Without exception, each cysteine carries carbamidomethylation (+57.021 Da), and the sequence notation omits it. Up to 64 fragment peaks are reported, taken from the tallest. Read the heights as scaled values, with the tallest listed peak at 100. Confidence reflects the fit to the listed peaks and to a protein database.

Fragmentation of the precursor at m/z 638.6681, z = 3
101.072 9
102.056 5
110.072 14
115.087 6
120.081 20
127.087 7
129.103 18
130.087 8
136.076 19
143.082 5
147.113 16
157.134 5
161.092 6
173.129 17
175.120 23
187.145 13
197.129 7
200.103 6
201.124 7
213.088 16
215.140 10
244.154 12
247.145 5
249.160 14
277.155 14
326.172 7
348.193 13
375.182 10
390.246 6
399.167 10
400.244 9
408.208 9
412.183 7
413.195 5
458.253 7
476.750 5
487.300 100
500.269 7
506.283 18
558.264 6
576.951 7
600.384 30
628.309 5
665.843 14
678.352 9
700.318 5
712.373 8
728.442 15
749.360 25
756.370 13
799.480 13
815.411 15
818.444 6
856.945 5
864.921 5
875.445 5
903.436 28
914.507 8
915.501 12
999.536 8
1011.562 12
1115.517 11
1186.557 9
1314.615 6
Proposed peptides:
- LTEFHGAFPDAQLPSKR [99%]
Mods: none
Molecular formula: C87H132N24O25
Error: +1.5 ppm
Matched intensity: 59%
Precursor neutral mass: 1912.982 Da
Residues whose order the peaks leave open: L1-T2, E3-F4, G6-A7, S15-K16
Peaks accounted for:
101.072 9 immonium Q
102.056 5 immonium E
110.072 14 immonium H
115.087 6 unknown
120.081 20 immonium F
127.087 7 unknown
129.103 18 unknown
130.087 8 unknown
136.076 19 unknown
143.082 5 unknown
147.113 16 unknown
157.134 5 unknown
161.092 6 unknown
173.129 17 unknown
175.120 23 y1
187.145 13 a2
197.129 7 b2-H2O
200.103 6 internal AQ
201.124 7 unknown
213.088 16 internal PD
215.140 10 b2
244.154 12 y4++
247.145 5 unknown
249.160 14 unknown
277.155 14 unknown
326.172 7 b3-H2O
348.193 13 unknown
375.182 10 unknown
390.246 6 y3
399.167 10 unknown
400.244 9 y7++
408.208 9 unknown
412.183 7 internal PDAQ
413.195 5 internal FHGA
458.253 7 unknown
476.750 5 unknown
487.300 100 y4
500.269 7 unknown
506.283 18 y9++
558.264 6 b10++
576.951 7 unknown
600.384 30 y5
628.309 5 b5
665.843 14 unknown
678.352 9 unknown
700.318 5 unknown
712.373 8 y13++
728.442 15 y6
749.360 25 unknown
756.370 13 b7
799.480 13 y7
815.411 15 unknown
818.444 6 unknown
856.945 5 unknown
864.921 5 unknown
875.445 5 a8
903.436 28 b8
914.507 8 y8
915.501 12 unknown
999.536 8 unknown
1011.562 12 y9
1115.517 11 b10
1186.557 9 b11
1314.615 6 b12

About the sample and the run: The sample originates from Homo sapiens. Experimental condition: material: bladder tissue; method: LC-MS/MS, Q Exactive HF. Cleavage enzyme: trypsin. Tandem mass spectra were obtained by HCD.